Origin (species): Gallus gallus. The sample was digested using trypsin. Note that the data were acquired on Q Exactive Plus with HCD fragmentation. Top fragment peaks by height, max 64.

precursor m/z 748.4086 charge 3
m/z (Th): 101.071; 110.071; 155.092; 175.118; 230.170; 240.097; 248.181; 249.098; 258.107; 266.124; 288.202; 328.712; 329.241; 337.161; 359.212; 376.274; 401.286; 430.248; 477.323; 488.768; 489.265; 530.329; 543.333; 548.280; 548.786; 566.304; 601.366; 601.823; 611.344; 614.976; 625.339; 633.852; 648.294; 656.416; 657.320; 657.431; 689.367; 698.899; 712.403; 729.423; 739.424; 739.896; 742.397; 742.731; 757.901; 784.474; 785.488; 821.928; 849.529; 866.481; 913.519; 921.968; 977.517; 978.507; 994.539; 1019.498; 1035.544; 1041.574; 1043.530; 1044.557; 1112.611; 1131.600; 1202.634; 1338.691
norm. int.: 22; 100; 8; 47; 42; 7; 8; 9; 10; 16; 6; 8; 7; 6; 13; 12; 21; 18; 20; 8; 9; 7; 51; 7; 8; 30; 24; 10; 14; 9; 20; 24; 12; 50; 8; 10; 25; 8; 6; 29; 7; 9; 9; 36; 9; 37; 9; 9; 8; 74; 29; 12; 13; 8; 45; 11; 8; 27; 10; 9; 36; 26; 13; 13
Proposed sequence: [+229.1629]-EALLQEQAHQHQAELLR 99%
Modified residues: a TMT 6/10/11-plex tag on the N-terminus
Elemental formula: C94[13C]4H160N29[15N]O30
Calculated mass: 2242.2021 Da
Precursor error: +0.8 ppm
Protein match: Golgin B1 (GOLGB1, A0A8V0XQ47)
Species: Gallus gallus
Assignments: 110.071 imm H, 866.481 y7, 543.333 b3, 656.416 b4, 175.118 y1, 994.539 y8, 230.170 cleaved tag, 784.474 b5, 1112.611 b8, 742.731 precursor-NH3 3+, 566.304 y9 2+, 729.423 y6, 913.519 b6, 1041.574 b7, 1131.600 y9, 689.367 b10 2+, 601.366 y5, 101.071 imm Q, 401.286 y3, 625.339 b9 2+, 430.248 b2, 266.124 internal HQ, 977.517 y8-NH3, 359.212 b1, 1202.634 y10, 921.968 b14 2+, 258.107 internal QE, 601.823 y10 2+, 757.901 b11 2+, 821.928 b12 2+, 489.265 y8-NH3 2+, 742.397 precursor-H2O 3+, 488.768 y8-H2O 2+, 978.507 b15 2+, 530.329 y4, 240.097 internal QE-H2O, 288.202 y2, 712.403 y6-NH3, 337.161 internal QAH